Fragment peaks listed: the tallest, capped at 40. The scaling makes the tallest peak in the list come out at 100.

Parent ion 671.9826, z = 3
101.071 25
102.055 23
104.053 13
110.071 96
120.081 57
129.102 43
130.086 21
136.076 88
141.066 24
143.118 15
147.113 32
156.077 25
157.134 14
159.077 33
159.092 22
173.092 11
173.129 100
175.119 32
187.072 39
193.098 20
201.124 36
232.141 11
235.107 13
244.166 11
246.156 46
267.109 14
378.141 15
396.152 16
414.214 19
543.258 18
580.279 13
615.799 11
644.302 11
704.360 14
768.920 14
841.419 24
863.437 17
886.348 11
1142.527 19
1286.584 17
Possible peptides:
* GEANGVTVYDDFAHHPTAI | 60%
Fragment matches:
101.071 25 (?)
102.055 23 (imm. E)
104.053 13 (?)
110.071 96 (imm. H)
120.081 57 (imm. F)
129.102 43 (?)
130.086 21 (?)
136.076 88 (imm. Y)
141.066 24 (?)
143.118 15 (?)
147.113 32 (?)
156.077 25 (?)
157.134 14 (?)
159.077 33 (a2)
159.092 22 (?)
173.092 11 (?)
173.129 100 (?)
175.119 32 (?)
187.072 39 (b2)
193.098 20 (?)
201.124 36 (?)
232.141 11 (?)
235.107 13 (?)
244.166 11 (?)
246.156 46 (?)
267.109 14 (?)
378.141 15 (?)
396.152 16 (?)
414.214 19 (?)
543.258 18 (?)
580.279 13 (?)
615.799 11 (?)
644.302 11 (?)
704.360 14 (?)
768.920 14 (?)
841.419 24 (?)
863.437 17 (?)
886.348 11 (?)
1142.527 19 (?)
1286.584 17 (y11)

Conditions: Proteins were proteolysed with trypsin. The fragments were produced by HCD.